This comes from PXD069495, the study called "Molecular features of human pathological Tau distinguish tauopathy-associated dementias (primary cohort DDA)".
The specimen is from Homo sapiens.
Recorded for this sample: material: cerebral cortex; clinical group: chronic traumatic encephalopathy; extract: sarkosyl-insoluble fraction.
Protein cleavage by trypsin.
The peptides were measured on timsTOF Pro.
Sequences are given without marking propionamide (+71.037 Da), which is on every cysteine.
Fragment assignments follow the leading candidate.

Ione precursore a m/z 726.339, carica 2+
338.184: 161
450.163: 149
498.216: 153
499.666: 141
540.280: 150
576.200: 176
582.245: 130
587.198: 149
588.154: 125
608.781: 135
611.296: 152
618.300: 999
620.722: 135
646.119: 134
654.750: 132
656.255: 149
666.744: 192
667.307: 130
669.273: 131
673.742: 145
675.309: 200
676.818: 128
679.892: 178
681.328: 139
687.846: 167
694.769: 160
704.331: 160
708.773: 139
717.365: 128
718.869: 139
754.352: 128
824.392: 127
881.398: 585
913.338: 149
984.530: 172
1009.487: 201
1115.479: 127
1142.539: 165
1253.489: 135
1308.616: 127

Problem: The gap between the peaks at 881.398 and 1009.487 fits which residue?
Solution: Observed 128.089, residue mass 128.095, matched to lysine (K).

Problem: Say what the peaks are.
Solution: 338.184 [y2], 582.245 [y4], 618.300 [y10^2], 667.307 [y11-17^2], 824.392 [y6], 881.398 [y7], 1009.487 [y8]

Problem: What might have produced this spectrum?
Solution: TDPEKGEIEDYR (confident, 99%)

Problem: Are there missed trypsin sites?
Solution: 1 in total, after K5.

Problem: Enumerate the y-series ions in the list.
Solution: y2, y4, y6, y7, y8 and y10.